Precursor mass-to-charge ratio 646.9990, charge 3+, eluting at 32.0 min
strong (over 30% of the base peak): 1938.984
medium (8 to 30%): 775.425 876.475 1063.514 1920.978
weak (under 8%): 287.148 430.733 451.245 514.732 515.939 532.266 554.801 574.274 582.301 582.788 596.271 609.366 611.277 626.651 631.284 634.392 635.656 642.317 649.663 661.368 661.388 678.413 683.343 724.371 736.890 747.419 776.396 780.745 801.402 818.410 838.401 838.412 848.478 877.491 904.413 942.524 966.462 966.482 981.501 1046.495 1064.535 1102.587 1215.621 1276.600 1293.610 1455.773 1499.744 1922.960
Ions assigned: y4 596.27; y5 724.37; y6 838.40; y7 966.46; y8 1063.51; y8^2+ 532.27; y9^2+ 582.79; y13^2+ 818.41; b3 451.25; b5 661.39; b6 775.43; b7 876.48; b10 1215.62; b12^2+ 736.89; b13^2+ 801.40; y8-NH3 1046.50; y9-NH3^2+ 574.27; y10-NH3^2+ 631.28; b2-NH3 287.15; a7 848.48; precursor 1938.98
Interpretation: FRFPLNTPQNKEEYR
Chance of being right: 99%
Runners-up: nothing close
PTMs: none; Formula: C88H131N25O25; Theoretical neutral mass: 1937.9748 Da; Explained intensity: 73%; Bond coverage: 11 of 14; Measured neutral mass: 1937.975 Da

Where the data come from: Derived from Chryseobacterium nematophagum. The sample: material: culture supernatant (secreted proteins); genotype: wild type; time: overnight culture; extract: TCA precipitation. The digest was prepared with trypsin. Measured on timsTOF HT.